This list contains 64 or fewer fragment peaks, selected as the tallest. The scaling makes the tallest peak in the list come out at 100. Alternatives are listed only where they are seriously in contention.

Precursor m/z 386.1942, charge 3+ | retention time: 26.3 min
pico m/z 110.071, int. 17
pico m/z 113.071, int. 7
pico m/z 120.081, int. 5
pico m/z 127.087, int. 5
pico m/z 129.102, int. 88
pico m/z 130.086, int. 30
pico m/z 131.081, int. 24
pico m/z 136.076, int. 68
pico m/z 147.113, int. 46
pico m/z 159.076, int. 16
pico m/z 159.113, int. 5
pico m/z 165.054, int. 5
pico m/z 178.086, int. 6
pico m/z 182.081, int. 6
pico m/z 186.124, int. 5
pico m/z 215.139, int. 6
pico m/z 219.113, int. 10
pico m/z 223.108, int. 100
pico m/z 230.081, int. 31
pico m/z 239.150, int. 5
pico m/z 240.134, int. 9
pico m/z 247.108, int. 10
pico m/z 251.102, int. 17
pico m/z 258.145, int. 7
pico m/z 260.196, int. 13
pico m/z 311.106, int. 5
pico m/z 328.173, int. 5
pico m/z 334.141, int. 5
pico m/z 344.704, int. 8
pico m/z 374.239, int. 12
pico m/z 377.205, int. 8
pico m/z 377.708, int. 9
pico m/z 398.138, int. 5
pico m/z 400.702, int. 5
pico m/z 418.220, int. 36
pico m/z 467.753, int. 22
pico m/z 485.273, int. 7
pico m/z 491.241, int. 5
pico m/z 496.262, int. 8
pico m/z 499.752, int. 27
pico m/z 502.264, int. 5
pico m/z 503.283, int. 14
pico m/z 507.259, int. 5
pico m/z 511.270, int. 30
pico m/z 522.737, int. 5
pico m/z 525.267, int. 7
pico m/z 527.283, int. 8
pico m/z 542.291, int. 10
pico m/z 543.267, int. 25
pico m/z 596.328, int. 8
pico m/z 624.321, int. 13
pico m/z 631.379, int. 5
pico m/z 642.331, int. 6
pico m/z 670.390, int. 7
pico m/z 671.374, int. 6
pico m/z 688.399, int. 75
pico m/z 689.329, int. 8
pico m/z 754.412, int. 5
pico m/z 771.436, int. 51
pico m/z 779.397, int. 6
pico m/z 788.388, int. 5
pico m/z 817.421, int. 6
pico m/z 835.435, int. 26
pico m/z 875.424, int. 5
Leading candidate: ASYM(ox)GKENLK, probability 0.99
Modified residues: oxidation on M4
Molecular formula: C49H81N13O17S
Calculated mass: 1155.5594 Da
Intensity explained: 76%
Bonds covered: 9 of 9
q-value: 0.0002
From protein: Nesprin-2 (SYNE2, Q8WXH0)
Species: Homo sapiens
Neutral mass: 1155.561 Da
Residues whose order the peaks leave open: none
Marked peaks:
147.11	y1 +K
260.20	y2 +L
374.24	y3 +N
503.28	y4 +E
631.38	y5 +K
688.40	y6 +G
344.70	y6^2
835.44	y7 +M(ox)
418.22	y7^2
499.75	y8^2 +Y
543.27	y9^2 +S
159.08	b2 +AS
129.10	y1-H2O
130.09	y1-NH3
485.27	y4-H2O
670.39	y6-H2O
671.37	y6-NH3
771.44	y7-CH4SO
817.42	y7-H2O
467.75	y8-CH4SO^2
491.24	y8-NH3^2
511.27	y9-CH4SO^2
131.08	a2
186.12	internal GK
223.11	internal SY-CO
240.13	internal KE-H2O
251.10	internal SY
258.15	internal KE
311.11	internal YM(ox)
398.14	internal SYM(ox)
136.08	immonium Y

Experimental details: The specimen is from Homo sapiens. Sample details: extract: HLA-I bound peptides (immunoprecipitation). Peptides analyzed as is, no protease digest. Instrument = Orbitrap Fusion Lumos; fragmentation = HCD.